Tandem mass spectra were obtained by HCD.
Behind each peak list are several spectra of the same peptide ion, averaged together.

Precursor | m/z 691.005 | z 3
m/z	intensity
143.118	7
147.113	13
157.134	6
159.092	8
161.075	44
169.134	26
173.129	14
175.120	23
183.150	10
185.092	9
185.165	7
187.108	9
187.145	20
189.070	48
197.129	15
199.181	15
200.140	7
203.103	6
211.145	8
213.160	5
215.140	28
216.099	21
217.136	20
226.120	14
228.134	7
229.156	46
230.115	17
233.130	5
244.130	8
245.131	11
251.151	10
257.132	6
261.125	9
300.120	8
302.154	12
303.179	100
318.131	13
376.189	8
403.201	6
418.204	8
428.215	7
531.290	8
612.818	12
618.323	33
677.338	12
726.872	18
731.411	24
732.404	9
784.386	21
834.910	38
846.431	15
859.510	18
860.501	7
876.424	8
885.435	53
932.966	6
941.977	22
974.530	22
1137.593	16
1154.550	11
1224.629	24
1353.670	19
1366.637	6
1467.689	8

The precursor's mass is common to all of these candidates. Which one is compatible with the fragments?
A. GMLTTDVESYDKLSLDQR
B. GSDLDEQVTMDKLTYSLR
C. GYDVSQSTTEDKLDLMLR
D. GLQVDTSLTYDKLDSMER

Result: A, GMLTTDVESYDKLSLDQR. For the b and y ions, the match counts are 21 for A, 1 for B, 1 for C and 1 for D.

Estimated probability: 99%
Assignments:
  161.075 a2+
  175.120 y1+
  185.092 int(TT-H2O)
  187.145 int(LT-CO)
  189.070 b2+
  197.129 int(LT-H2O)
  203.103 int(TT)
  215.140 int(LT)
  217.136 int(ML-CO)
  244.130 int(DK)
  245.131 int(ML)
  300.120 int(TTD-H2O)
  302.154 b3+
  303.179 y2+
  318.131 int(TTD)
  403.201 b4+
  418.204 y3+
  531.290 y4+
  612.818 y10++
  618.323 y5+
  677.338 y11++
  726.872 y12++
  731.411 y6+
  732.404 y6+ 13C
  784.386 y13++
  834.910 y14++
  859.510 y7+
  860.501 y7+ 13C
  885.435 y15++
  932.966 y16-H2O++
  941.977 y16++
  974.530 y8+
  1137.593 y9+
  1224.629 y10+
  1353.670 y11+